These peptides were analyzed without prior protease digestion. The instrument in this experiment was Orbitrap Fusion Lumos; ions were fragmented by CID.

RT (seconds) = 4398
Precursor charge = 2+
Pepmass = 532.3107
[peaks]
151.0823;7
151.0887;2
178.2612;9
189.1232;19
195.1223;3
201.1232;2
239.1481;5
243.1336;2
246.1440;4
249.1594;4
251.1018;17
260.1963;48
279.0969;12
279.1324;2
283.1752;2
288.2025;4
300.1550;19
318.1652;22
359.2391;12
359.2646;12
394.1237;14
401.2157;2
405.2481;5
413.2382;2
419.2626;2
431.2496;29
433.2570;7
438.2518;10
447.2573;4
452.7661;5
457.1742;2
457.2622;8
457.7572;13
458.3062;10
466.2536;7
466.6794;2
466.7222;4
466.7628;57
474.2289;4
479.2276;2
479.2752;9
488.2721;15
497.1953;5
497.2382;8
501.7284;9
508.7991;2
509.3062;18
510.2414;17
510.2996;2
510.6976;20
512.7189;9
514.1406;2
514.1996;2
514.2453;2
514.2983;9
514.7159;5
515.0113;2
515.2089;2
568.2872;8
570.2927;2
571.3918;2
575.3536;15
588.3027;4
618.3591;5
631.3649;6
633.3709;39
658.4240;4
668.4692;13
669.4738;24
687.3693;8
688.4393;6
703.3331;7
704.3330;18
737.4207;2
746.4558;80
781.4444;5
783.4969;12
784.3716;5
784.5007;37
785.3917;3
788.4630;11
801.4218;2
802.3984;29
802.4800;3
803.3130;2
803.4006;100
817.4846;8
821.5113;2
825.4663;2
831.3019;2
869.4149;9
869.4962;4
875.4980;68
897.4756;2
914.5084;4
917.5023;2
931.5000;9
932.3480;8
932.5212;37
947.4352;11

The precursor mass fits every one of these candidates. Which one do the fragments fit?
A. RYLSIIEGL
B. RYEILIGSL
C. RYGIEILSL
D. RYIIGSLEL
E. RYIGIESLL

A (RYLSIIEGL). b and y ion matches: 11 for A, 3 for B, 2 for C, 4 for D and 4 for E.

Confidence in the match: confident
Interpreted peaks: y2 at 189.1232; y3 at 318.1652; y4 at 431.2496; y6 at 631.3649; b3 at 433.2570; b5 at 633.3709; b6 at 746.4558; b7 at 875.4980; b7^2+ at 438.2518; b8 at 932.5212; b8^2+ at 466.7628; y3-H2O at 300.1550; y4-H2O at 413.2382; b8-H2O at 914.5084; b8-H2O^2+ at 457.7572
Likely interfering peptide: DYDPLVVKL (2+, m/z 531.30): y2 at 260.1963; b2 at 279.0969; y3 at 359.2646; b3 at 394.1237; y6 at 668.4692; b6 at 703.3331; y7 at 783.4969; b7 at 802.3984